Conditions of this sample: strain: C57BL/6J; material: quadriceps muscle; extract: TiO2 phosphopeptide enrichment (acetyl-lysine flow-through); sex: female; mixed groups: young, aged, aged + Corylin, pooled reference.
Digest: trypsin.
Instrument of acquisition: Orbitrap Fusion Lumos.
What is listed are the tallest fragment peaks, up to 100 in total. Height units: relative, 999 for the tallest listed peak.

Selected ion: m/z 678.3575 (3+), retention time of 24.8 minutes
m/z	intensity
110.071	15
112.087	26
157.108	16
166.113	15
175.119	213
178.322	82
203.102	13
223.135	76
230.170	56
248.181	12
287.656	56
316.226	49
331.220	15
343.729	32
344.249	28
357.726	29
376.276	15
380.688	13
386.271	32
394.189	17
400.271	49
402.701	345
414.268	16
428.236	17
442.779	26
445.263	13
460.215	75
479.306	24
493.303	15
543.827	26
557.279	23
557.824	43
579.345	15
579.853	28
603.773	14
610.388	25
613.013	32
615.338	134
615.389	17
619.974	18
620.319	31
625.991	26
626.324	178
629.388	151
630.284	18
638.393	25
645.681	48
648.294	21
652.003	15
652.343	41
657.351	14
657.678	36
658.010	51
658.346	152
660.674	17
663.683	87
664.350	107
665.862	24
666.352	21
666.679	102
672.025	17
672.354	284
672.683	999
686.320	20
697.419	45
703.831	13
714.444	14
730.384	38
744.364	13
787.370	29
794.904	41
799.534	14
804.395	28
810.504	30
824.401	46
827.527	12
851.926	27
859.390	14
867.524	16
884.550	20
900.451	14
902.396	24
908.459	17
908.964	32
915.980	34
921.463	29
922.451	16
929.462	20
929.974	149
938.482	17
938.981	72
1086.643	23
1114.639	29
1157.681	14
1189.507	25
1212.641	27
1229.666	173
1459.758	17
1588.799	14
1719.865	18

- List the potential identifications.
  #1 (tmt)-RLQSIGTEN(deam)TEENRR, confident

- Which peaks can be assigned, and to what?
  R-NH3 immonium = 112.087, y1-H2O = 157.108, y2²⁺ = 166.113, y1 = 175.119, y3²⁺ = 223.135, whole tag = 230.170, y4²⁺ = 287.656, y2 = 331.220, b4²⁺ = 357.726, b1 = 386.271, y6-NH3²⁺ = 394.189, y6²⁺ = 402.701, b5²⁺ = 414.268, y3-NH3 = 428.236, b6²⁺ = 442.779, y3 = 445.263, y7²⁺ = 460.215, b7²⁺ = 493.303, y4-NH3 = 557.279, b8²⁺ = 557.824, y10²⁺ = 603.773, b3-NH3 = 610.388, b9²⁺ = 615.338, b10-NH3²⁺ = 657.351, b10²⁺ = 665.862, prec-H2O³⁺ = 672.354, prec-NH3³⁺ = 672.683, y5-NH3 = 686.320, b4-NH3 = 697.419, y12²⁺ = 703.831, b4 = 714.444, b11²⁺ = 730.384, y6-NH3 = 787.370, b12²⁺ = 794.904, a5 = 799.534, y6 = 804.395, b5-NH3 = 810.504, y14²⁺ = 824.401, b5 = 827.527, b13²⁺ = 851.926, b6-NH3 = 867.524, b6 = 884.550, y7-NH3 = 902.396, b14-NH3²⁺ = 921.463, b14²⁺ = 929.974, a8 = 1086.643, b8 = 1114.639, y10-NH3 = 1189.507, b9-NH3 = 1212.641, b9 = 1229.666, b11 = 1459.758, b12 = 1588.799

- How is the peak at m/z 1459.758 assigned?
  m/z 1459.758 corresponds to b11, i.e. the first 11 residues (RLQSIGTENTE), charge 1+.

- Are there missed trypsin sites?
  Cleavage did not occur after R1 and R14; the total is 2.